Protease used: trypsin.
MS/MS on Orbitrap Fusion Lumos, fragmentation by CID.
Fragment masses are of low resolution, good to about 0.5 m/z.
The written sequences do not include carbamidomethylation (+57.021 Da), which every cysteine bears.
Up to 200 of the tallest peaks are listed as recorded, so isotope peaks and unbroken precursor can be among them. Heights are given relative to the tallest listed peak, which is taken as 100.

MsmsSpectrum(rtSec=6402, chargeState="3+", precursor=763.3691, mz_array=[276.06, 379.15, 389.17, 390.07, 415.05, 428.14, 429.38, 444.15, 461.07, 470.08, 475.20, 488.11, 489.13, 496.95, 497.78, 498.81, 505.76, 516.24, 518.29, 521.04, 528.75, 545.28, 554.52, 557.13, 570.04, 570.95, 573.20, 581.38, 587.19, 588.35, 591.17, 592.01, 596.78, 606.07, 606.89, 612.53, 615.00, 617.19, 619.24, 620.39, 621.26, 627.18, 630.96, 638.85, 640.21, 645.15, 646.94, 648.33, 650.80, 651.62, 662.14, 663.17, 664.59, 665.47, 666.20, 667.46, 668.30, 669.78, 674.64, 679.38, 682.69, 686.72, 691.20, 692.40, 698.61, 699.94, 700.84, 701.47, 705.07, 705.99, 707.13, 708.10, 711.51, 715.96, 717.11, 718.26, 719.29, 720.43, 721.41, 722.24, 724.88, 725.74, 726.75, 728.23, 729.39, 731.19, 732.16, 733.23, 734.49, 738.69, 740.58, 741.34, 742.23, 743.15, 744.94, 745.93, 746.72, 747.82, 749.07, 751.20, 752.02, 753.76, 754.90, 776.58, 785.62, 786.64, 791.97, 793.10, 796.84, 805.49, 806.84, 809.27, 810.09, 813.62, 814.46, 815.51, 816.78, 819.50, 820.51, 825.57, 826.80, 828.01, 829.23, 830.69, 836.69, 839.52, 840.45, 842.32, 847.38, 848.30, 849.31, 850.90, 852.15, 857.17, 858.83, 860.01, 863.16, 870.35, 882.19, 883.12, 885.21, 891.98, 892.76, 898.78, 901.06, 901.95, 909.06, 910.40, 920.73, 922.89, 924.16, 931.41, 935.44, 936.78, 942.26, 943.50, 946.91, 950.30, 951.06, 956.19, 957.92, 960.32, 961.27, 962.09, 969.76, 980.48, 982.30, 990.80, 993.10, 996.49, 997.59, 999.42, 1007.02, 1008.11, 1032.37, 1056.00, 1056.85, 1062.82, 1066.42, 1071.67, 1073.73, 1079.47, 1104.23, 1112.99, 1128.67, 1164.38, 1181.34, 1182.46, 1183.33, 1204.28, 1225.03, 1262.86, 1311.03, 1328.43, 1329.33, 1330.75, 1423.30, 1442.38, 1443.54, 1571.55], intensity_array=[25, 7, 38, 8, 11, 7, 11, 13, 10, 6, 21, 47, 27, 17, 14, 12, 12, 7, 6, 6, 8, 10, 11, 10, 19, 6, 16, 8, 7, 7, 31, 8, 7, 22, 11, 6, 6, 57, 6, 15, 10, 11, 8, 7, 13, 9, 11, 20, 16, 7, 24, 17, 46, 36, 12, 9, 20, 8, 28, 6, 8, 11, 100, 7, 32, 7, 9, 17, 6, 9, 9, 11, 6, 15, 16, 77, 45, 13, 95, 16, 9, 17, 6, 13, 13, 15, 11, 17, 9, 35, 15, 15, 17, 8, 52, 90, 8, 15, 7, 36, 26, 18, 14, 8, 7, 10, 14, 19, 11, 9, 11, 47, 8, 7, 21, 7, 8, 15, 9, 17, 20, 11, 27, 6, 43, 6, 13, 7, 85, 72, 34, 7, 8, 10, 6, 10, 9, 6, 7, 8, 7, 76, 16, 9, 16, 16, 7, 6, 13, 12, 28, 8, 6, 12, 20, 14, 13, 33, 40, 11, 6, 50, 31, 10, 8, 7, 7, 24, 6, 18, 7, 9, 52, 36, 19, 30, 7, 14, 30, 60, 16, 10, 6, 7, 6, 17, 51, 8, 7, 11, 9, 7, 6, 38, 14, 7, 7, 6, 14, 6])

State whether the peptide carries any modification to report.
None to report.

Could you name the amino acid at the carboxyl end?
Residue: lysine (K).

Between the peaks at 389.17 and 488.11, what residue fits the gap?
The observed gap, 98.94, agrees with the residue mass of valine (V), 99.07.

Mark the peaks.
y2 +EK 276.06
y3 +I 389.17
y4 +V 488.11
y5 +E 617.19
y6 +T 718.26
y7 +E 847.38
y8 +L 960.32
y12++ 682.69
y16++ 922.89
b4 444.15
b6 +FA 662.14
b7 +F 809.27
b10 +DAA 1066.42
b11 +D 1181.34
b12 +F 1328.43
b12++ 664.59
b13++ +L 721.41
b15++ +ET 836.69
b16++ +E 901.06
b17++ +V 950.30
b18++ +I 1007.02
b19++ +E 1071.67
b6-NH3 645.15
b16-H2O++ 891.98
b5 or b11++ 591.17
y3 13C 390.07
y6 13C 719.29
b7 13C 810.09
y8 13C 961.27
b11 13C 1182.46
b12 13C 1329.33

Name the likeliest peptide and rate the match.
LSNEFAFDAADFLETEVIEK
Assignment confidence: high, 99%

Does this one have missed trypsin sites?
Missed sites: 0.

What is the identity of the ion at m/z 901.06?
m/z 901.06 = b16++; the first 16 residues (LSNEFAFDAADFLETE), charge 2+.

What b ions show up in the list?
b4, b6, b7, b10, b11, b12, b13, b15, b16, b17, b18 and b19.

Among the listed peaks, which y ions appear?
y2, y3, y4, y5, y6, y7, y8, y12 and y16.